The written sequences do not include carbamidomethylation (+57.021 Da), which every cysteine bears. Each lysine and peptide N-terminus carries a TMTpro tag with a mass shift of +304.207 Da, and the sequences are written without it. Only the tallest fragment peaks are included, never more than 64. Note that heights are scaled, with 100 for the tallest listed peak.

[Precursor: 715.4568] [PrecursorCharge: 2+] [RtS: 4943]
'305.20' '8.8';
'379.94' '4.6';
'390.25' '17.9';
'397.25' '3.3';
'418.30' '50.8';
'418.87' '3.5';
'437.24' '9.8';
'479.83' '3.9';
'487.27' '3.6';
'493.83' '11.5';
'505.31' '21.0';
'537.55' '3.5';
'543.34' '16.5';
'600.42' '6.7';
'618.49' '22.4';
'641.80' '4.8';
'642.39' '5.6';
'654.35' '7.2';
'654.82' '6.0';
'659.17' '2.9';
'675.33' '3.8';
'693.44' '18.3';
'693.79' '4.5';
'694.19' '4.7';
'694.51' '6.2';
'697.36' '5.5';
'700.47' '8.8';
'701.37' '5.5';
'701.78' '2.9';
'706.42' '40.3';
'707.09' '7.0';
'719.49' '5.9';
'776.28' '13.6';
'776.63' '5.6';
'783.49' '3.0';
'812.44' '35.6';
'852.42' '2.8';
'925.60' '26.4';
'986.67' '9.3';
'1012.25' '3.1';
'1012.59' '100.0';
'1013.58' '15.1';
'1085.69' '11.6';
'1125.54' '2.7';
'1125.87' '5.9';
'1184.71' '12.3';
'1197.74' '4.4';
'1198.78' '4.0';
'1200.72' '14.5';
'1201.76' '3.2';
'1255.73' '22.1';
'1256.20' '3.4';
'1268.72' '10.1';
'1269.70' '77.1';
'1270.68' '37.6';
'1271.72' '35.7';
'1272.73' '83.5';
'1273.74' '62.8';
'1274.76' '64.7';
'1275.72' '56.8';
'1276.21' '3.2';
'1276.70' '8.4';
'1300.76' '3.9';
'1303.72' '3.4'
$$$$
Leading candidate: LSLTGPLVVAR
ID confidence: 99%
Modified residues: only the fixed ones
Mass error: +0.1 ppm
Backbone bonds with an ion: 9 of 10
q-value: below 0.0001
From protein: Fumarate hydratase class I (KY5_5170c, A0A291QF56)
Position in protein: 383-393
Species: Streptomyces formicae
Neutral mass: 1428.899 Da
Stretches of unproven order: P6-L7
Matched peaks:
1012.59 y_10
418.30 b_1
706.42 p-H2O 2+
812.44 y_8
925.60 y_9
618.49 b_3
1255.73 b_10
505.31 b_2
693.44 y_7-H2O
390.25 a_1
1013.58 y_10 13C
1184.71 b_9
1085.69 b_8
986.67 b_7
654.35 y_6
600.42 b_3-H2O
719.49 b_4
487.27 b_2-H2O

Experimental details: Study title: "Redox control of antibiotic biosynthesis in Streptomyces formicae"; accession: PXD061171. The sample is from Streptomyces formicae. Experimental condition: material: whole-cell biomass; medium: SFM agar; time: 5 days growth. Digested with trypsin. Instrument: Orbitrap Eclipse, CID. Expect fragment mass errors of up to 0.5 m/z.